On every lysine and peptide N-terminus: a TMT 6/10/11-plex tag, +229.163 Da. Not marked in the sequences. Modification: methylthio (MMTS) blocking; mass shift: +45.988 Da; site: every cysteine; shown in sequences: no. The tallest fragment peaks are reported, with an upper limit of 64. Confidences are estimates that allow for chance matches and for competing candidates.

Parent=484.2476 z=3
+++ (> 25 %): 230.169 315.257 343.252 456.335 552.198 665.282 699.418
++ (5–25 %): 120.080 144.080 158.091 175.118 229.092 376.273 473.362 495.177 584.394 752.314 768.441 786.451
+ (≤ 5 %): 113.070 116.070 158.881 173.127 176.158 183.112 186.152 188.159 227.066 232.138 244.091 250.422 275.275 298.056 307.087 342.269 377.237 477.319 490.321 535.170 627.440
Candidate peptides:
* ILQDSLGGNCR, probability 0.99
Modified residues: only the fixed ones | Molecular formula: C56[13C]4H104N17[15N]O19S2 | Theoretical neutral mass: 1449.7271 Da | Precursor mass error: -4.2 ppm | Matched intensity: 84% | Bond coverage: 8 of 10 | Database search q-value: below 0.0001 | Measured neutral mass: 1449.721 Da | Residues the ladder does not order: G8-C10
Marked peaks:
158.091: y1-17
175.118: y1
229.092: internal GGN
230.169: cleaved tag
244.091: internal QD
307.087: y2-17
315.257: a1
343.252: b1
456.335: b2
495.177: y4
535.170: y5-17
552.198: y5
584.394: b3
665.282: y6
699.418: b4
752.314: y7
768.441: b5-18
786.451: b5

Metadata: The study covers Mus musculus and Rattus norvegicus. The proteins underwent trypsin digestion. Mass spectrometer: Q Exactive HF.